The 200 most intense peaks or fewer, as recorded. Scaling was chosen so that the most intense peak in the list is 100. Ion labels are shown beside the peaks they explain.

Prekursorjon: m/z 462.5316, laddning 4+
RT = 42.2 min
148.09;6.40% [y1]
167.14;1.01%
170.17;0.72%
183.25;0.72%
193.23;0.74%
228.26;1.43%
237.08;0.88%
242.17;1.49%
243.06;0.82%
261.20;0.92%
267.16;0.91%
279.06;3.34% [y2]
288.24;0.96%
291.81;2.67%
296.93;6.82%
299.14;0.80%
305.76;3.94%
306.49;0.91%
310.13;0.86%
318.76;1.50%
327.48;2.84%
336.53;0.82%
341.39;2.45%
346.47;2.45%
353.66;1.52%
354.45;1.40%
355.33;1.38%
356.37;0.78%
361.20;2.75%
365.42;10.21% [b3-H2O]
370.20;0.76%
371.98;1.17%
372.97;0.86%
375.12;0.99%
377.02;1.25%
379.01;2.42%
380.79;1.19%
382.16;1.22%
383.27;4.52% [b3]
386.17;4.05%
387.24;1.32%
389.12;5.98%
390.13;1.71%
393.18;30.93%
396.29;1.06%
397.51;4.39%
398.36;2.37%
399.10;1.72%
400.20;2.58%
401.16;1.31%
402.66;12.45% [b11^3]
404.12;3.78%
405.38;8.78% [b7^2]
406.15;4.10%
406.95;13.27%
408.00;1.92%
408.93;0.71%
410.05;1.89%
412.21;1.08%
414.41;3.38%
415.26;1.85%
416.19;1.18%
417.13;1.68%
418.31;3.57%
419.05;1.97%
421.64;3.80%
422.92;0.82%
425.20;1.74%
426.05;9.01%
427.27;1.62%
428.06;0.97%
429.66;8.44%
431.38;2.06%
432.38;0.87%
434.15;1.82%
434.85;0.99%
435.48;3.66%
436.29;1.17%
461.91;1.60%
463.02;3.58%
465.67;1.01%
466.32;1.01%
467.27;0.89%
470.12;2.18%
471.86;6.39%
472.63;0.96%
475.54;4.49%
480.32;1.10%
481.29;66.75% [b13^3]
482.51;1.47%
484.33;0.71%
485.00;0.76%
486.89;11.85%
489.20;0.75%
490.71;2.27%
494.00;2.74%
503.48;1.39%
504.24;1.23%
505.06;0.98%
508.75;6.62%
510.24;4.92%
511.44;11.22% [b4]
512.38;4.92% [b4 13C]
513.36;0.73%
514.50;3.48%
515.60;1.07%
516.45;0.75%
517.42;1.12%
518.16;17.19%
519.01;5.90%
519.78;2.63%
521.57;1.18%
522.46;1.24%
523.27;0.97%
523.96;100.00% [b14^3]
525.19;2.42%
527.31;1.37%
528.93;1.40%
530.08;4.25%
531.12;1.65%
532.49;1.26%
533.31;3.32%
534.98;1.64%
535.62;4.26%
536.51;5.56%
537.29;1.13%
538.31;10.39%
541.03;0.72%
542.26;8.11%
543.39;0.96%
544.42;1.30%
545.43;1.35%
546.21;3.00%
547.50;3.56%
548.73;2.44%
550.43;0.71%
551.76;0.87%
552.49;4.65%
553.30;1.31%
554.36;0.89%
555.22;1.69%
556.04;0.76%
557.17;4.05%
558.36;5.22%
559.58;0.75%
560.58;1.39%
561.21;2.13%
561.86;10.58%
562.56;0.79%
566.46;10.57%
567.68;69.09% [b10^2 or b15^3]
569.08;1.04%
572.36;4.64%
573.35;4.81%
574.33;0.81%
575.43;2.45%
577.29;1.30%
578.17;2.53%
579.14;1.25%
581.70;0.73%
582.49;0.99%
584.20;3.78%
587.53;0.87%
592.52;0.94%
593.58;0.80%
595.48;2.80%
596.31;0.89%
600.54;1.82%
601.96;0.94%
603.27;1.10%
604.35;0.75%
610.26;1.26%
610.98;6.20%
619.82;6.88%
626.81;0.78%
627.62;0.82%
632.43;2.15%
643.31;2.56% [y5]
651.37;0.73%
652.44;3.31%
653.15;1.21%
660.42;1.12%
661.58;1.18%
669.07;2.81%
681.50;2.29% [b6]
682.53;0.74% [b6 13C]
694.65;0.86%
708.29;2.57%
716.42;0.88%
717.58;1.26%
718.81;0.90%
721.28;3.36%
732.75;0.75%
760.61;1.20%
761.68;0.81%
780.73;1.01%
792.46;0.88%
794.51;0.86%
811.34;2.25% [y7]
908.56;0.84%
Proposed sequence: RILKVAKVKPAVHQME
Certainty: 0.99
Modified residues: none; Formula: C83H147N25O20S; Precursor error: -0.1 ppm; Intensity explained: 39%; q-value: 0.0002; Protein's organism: Schizosaccharomyces pombe

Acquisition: Sample from Schizosaccharomyces pombe OY26. Sample conditions: strain: oy26; material: whole cell lysate; extract: in-gel digest with GluC. Proteolysis was carried out with Glu-C. Tandem mass spectra were obtained on LTQ Orbitrap Elite by means of CID fragmentation. MS2 resolution: low (0.5 m/z tolerance).